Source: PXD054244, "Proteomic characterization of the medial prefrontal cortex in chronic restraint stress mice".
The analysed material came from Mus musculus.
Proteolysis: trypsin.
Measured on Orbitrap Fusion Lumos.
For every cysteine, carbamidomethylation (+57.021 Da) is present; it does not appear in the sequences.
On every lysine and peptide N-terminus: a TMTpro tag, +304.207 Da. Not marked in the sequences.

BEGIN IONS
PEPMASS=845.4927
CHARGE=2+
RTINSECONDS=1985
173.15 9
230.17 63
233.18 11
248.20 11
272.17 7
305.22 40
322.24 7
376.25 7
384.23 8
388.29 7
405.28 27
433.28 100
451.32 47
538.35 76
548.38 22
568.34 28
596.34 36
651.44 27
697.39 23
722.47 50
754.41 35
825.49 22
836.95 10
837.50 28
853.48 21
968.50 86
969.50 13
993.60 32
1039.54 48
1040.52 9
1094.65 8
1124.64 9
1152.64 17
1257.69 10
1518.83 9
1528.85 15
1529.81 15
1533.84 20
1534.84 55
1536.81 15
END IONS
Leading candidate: QYLCVALSK - 0.75 / QYTGVNAISK selected as M+1 - 0.15
The fragments do not clearly separate these candidates.
Assigned peaks, taking the likeliest candidate: 451.32 = y1, 538.35 = y2, 651.44 = y3, 722.47 = y4, 1094.65 = y7, 433.28 = b1, 596.34 = b2, 1039.54 = b6, 1152.64 = b7, 405.28 = a1, 568.34 = a2, 1124.64 = a7, 305.22 = cleaved tag